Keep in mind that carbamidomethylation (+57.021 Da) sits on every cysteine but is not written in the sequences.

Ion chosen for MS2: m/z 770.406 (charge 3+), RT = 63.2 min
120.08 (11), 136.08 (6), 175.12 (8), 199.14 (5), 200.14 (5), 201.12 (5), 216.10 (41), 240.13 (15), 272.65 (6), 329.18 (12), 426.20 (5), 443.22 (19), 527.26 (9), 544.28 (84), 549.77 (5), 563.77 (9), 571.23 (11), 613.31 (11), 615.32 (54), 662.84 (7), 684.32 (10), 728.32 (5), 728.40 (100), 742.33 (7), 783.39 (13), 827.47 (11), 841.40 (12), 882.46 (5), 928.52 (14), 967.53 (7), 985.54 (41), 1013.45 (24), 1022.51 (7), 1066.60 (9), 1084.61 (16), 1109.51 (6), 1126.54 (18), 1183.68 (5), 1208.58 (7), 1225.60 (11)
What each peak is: y_1 +R 175.12, y_5 544.28, y_5²⁺ 272.65, y_6 +A 615.32, y_7 +L 728.40, y_8 +V 827.47, y_9 +T 928.52, y_10 +G 985.54, y_11 +V 1084.61, y_12 +V 1183.68, b_2 +TN 216.10, b_3 +L 329.18, b_4 +N 443.22, b_7 +PSD 742.33, b_8 +V 841.40, b_10 +GD 1013.45, b_11 +I 1126.54, b_12 +V 1225.60, y_5-NH3 527.26, y_10-H2O 967.53, y_11-H2O 1066.60, b_4-NH3 426.20, b_11-NH3 1109.51, b_12-NH3 1208.58, internal VV 199.14, internal TV 201.12, internal PSDVGD 571.23
Peptide: TNLNPSDVGDIVVGTVLAPGSQR 0.99
Mods: none | Chemical formula: C98H165N29O35 | Monoisotopic mass: 2308.2023 Da | Explained intensity: 83% | Bonds covered: 15 of 22 | Precursor neutral mass: 2308.196 Da

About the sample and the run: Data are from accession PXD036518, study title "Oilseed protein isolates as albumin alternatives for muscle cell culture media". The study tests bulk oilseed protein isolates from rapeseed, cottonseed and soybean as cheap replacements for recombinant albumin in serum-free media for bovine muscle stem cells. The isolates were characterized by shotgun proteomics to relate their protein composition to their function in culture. Conditions of this sample: organism: Brassica napus; material: rapeseed protein isolate; extract: alkaline extraction, acid precipitation, soluble at pH 7.2, ultrafiltration 3 kDa. The peptides come from proteins digested with trypsin. Spectra were recorded on Orbitrap Exploris 480 using HCD fragmentation.